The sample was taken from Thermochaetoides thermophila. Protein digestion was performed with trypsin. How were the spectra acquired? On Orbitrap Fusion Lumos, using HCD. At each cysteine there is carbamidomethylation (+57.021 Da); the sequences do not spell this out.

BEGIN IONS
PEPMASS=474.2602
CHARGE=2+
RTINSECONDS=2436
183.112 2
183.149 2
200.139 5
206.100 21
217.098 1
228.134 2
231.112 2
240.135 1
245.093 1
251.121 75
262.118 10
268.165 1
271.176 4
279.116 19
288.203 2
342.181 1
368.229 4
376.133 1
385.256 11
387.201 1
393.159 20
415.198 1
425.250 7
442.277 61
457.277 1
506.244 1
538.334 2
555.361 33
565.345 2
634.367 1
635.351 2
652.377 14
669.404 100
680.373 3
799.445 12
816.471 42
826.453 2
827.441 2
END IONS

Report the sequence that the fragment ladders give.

The precursor has m/z 474.2602 and charge 2+, which gives a neutral mass of 946.506 Da.

y ladder as read from the C-terminus, with water plus a proton (19.018) as the base:
y2 288.203: +269.185 = tentatively L/I + R, order unknown
y3 385.256: +97.053 = P
y4 442.277: +57.021 = G
y5 555.361: +113.084 = L/I
y6 669.404: +114.043 = N
y7 816.471: +147.067 = F
How far from the last y ion to MH+? 131.04 = M

The b-ion series, read from the N-terminus, with a start of 1.007 (one proton):
b2 279.116: +278.109 = tentatively D + Y, or F + M, order unknown
b3 393.159: +114.043 = N
b4 506.244: +113.085 = L/I

From these steps alone: MFNLGP<269.185>. Leu and Ile weigh the same, so both are written L.

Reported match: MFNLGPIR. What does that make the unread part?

Gap 269.185 -> IR (269.185)
Its calculated mass is 946.506 Da, and the precursor gives 946.506.

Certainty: 99%
Annotated peaks:
mz,ion
669.404,y_6
251.121,a_2
442.277,y_4
816.471,y_7
555.361,y_5
393.159,b_3
279.116,b_2
652.377,y_6-NH3
799.445,y_7-NH3
385.256,y_3
262.118,FN internal
425.250,y_4-NH3
200.139,NL-CO internal
271.176,y_2-NH3
368.229,y_3-NH3
228.134,NL internal
288.203,y_2
538.334,y_5-NH3
506.244,b_4
268.165,LGP internal
376.133,b_3-NH3